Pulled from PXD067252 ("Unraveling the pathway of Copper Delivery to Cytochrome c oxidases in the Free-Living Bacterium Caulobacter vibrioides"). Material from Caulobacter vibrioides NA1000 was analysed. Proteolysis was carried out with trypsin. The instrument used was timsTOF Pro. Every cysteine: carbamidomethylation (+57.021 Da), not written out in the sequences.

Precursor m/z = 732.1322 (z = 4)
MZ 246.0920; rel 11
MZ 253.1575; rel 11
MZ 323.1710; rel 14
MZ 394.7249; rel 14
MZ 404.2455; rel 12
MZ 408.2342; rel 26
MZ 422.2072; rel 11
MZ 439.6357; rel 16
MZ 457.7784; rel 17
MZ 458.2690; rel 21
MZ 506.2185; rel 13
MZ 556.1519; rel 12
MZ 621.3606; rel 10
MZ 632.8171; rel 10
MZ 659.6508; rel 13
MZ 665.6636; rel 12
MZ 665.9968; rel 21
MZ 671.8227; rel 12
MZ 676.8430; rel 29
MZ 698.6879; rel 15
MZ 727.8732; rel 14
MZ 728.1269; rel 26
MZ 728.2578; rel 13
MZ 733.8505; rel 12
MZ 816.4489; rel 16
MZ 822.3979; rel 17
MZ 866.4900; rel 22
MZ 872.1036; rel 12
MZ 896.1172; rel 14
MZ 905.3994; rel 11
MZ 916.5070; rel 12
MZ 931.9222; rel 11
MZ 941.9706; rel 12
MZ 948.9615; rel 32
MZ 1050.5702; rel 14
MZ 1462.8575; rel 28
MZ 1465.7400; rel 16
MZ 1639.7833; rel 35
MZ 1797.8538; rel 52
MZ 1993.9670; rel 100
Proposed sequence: QIAGGVHGLVPVGTTGETSTLSHEEHRR
Probability: 60%
Lower-ranked matches: none
Neutral mass: 2924.500 Da
Ions assigned:
676.8430,y11²⁺
1639.7833,y14
1797.8538,y16
948.9615,y17²⁺
1993.9670,y18
323.1710,b7-H2O²⁺
816.4489,b9-NH3
408.2342,b9-H2O²⁺
727.8732,precursor-NH3⁴⁺
728.1269,precursor-NH3⁴⁺ isotope